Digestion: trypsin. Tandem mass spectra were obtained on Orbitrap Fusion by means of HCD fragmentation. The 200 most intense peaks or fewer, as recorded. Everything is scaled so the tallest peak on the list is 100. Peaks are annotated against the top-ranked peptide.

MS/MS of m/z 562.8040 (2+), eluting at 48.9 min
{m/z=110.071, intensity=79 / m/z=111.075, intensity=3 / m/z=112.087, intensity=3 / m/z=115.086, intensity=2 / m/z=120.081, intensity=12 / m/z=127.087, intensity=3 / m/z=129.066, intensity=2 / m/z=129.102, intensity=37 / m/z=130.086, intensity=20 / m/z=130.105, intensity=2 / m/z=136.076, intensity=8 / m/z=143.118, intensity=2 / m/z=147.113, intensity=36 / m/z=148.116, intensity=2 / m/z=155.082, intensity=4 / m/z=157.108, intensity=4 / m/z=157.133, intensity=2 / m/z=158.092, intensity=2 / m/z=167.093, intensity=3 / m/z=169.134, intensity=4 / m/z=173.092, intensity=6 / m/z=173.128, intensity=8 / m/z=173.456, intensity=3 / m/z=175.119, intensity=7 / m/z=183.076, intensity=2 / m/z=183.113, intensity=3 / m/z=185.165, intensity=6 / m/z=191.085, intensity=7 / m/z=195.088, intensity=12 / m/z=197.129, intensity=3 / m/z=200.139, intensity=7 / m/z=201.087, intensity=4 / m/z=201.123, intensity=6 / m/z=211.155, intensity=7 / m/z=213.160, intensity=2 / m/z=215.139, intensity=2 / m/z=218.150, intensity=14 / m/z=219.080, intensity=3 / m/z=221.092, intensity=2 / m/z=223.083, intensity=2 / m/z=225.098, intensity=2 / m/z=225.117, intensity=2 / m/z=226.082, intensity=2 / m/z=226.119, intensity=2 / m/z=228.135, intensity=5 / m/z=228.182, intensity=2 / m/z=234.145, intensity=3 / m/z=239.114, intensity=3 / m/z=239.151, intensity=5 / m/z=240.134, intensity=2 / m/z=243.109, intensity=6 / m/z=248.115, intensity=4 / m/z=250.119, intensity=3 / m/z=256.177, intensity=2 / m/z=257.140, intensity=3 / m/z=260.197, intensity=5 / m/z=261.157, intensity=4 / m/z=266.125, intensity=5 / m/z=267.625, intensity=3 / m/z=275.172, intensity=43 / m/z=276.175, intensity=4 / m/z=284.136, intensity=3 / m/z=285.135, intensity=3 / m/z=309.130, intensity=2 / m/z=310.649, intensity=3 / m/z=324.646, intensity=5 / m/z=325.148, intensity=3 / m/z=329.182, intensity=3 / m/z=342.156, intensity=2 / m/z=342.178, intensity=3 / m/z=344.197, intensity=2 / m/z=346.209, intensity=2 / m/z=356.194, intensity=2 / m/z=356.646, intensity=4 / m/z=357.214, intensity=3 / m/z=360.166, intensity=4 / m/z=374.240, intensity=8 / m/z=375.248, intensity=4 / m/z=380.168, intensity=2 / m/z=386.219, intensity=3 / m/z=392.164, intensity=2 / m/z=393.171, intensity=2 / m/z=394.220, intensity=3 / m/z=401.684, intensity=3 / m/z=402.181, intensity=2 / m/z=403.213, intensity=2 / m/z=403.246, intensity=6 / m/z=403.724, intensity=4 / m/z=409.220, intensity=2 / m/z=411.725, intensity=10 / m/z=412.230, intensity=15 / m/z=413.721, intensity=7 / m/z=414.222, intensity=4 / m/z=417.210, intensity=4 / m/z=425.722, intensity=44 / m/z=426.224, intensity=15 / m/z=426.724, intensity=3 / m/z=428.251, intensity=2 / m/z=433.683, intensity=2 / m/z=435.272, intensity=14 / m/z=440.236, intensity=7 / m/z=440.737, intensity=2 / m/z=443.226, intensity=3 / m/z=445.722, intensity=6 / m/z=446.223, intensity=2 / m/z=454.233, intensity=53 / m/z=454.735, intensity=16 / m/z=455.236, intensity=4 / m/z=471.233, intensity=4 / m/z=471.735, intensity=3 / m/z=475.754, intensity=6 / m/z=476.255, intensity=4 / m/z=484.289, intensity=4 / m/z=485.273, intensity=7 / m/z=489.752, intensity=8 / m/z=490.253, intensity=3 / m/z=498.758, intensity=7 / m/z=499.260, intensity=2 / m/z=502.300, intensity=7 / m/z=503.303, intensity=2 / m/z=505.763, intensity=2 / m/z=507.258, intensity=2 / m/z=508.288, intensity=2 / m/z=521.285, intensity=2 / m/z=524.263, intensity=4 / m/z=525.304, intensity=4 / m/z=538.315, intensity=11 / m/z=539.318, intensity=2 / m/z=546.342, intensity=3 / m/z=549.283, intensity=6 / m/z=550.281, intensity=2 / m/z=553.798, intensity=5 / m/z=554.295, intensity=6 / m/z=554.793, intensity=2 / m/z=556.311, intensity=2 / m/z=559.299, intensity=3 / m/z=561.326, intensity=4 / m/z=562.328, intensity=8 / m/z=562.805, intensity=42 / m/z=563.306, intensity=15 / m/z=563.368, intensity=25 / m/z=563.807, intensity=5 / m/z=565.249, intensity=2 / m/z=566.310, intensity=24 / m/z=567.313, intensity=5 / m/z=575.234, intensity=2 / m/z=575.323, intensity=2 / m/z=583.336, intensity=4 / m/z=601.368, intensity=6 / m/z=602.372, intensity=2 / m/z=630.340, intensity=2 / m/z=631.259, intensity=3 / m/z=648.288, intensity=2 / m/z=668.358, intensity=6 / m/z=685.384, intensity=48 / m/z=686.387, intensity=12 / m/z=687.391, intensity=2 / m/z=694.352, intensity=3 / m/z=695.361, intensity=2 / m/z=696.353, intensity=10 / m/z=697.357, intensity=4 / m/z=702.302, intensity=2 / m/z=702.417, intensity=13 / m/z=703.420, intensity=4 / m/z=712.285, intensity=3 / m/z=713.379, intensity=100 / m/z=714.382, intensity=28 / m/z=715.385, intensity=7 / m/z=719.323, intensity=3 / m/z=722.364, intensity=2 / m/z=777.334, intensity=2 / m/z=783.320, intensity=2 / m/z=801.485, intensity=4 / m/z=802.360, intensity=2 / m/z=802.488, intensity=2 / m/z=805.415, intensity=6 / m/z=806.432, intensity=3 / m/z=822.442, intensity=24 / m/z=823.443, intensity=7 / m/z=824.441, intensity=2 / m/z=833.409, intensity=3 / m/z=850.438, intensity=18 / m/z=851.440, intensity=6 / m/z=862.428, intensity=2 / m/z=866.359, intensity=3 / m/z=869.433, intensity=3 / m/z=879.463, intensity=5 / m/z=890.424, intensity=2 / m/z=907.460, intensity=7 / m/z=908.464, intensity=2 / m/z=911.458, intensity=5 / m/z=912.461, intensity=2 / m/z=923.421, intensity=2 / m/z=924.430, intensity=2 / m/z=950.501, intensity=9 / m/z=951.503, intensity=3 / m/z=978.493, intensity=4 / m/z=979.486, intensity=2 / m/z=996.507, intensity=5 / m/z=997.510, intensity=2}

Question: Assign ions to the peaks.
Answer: 147.113 y1, 218.150 y2, 275.172 y3, 412.230 y4, 559.299 y5, 722.364 y6, 869.433 y7, 256.177 b2, 403.246 b3, 566.310 b4, 713.379 b5, 850.438 b6, 425.722 b6^2, 907.460 b7, 454.233 b7^2, 978.493 b8, 489.752 b8^2, 129.102 y1-18, 130.086 y1-17, 200.139 y2-18, 201.123 y2-17, 394.220 y4-18, 239.151 b2-17, 386.219 b3-17, 549.283 b4-17, 696.353 b5-17, 833.409 b6-17, 417.210 b6-17^2, 890.424 b7-17, 445.722 b7-17^2, 228.182 a2, 538.315 a4, 685.384 a5, 822.442 a6, 879.463 a7, 950.501 a8, 553.798 p-18^2, 554.295 p-17^2, 562.805 p^2, 129.066 GA internal, 167.093 HG-28 internal, 195.088 HG internal, 257.140 FH-28 internal, 266.125 HGA internal, 285.135 FH internal, 342.156 FHG internal, 110.071 imm(H), 112.087 imm(R-17), 120.081 imm(F), 136.076 imm(Y), 111.075 imm(H) iso1, 130.105 y1-18 iso1, 148.116 y1 iso1, 276.175 y3 iso1, 426.224 b6^2 iso1, 426.724 b6^2 iso2, 446.223 b7-17^2 iso1, 454.735 b7^2 iso1, 455.236 b7^2 iso2, 490.253 b8^2 iso1, 539.318 a4 iso1, 550.281 b4-17 iso1, 554.793 p-17^2 iso1, 563.306 p^2 iso1, 563.807 p^2 iso2, 567.313 b4 iso1, 686.387 a5 iso1, 687.391 a5 iso2, 697.357 b5-17 iso1, 714.382 b5 iso1, 715.385 b5 iso2, 823.443 a6 iso1, 824.441 a6 iso2, 851.440 b6 iso1, 908.464 b7 iso1, 951.503 a8 iso1

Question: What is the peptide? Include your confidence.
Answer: RVFYFHGAK (99%)
Further peaks fit a co-eluting peptide: M(+15.99)AGQHGNATVTVQNLK (3+), giving 219.080 b2, 260.197 y2, 374.240 y3, 502.300 y4, 601.368 y5, 702.417 y6, 712.285 b7, 783.320 b8, 801.485 y7